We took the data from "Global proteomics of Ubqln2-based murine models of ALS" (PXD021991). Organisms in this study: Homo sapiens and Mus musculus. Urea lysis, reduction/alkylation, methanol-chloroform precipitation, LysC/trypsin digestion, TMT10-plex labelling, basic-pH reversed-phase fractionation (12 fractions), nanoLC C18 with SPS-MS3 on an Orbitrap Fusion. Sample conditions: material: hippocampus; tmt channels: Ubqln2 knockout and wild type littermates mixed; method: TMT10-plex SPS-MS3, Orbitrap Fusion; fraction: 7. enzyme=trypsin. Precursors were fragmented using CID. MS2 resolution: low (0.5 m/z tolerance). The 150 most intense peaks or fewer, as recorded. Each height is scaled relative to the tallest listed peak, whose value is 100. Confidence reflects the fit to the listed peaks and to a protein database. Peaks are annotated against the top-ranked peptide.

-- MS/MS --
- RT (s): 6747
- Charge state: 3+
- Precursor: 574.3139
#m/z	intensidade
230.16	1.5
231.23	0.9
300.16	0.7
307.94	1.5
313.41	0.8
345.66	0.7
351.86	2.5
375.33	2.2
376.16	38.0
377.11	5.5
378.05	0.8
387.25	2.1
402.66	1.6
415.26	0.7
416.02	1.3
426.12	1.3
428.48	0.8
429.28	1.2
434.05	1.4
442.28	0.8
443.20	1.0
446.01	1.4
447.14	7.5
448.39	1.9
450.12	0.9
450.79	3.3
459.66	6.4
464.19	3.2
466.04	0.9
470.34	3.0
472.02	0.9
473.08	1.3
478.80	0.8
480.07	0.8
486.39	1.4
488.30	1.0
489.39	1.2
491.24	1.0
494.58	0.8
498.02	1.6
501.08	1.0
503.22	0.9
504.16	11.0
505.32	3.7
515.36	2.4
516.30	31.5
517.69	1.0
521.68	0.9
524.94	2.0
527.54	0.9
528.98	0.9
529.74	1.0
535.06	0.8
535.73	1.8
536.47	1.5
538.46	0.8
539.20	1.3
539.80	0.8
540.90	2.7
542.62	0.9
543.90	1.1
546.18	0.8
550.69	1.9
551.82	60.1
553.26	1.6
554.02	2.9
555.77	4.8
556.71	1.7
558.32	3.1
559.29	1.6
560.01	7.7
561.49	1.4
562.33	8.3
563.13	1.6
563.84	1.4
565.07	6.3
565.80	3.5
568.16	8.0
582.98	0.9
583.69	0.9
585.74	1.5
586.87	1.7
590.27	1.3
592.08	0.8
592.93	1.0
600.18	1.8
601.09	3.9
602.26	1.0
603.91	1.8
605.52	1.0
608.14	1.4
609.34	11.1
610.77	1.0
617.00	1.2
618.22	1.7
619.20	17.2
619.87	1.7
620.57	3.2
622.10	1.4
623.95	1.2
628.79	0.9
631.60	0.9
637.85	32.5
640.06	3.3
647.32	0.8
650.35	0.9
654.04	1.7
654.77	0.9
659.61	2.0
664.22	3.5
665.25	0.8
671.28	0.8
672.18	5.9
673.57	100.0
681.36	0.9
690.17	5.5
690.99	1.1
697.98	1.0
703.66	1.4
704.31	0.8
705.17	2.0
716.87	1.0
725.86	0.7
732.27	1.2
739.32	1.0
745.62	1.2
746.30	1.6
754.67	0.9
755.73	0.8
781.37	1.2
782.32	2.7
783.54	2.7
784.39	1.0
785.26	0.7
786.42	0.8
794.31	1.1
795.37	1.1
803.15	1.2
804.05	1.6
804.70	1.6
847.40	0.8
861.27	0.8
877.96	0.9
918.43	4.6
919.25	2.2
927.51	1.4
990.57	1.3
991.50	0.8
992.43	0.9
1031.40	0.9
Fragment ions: 673.57 (b12^2), 551.82 (b9^2), 376.16 (y1), 637.85 (b11^2), 516.30 (b8^2), 619.20 (y4), 609.34 (b10^2), 504.16 (y3), 447.14 (y2), 459.66 (b7^2), 672.18 (y5-H2O), 690.17 (y5), 377.11 (y1 iso1), 918.43 (b7), 505.32 (y3 iso1), 664.22 (b12-H2O^2), 919.25 (b7 iso1), 690.99 (y5 iso1)
Suggested sequence: [TMT6plex]-GDSWATALADGAK[TMT6plex] (0.99)
Mods: a TMT 6/10/11-plex tag on the N-terminus and a TMT 6/10/11-plex tag on K13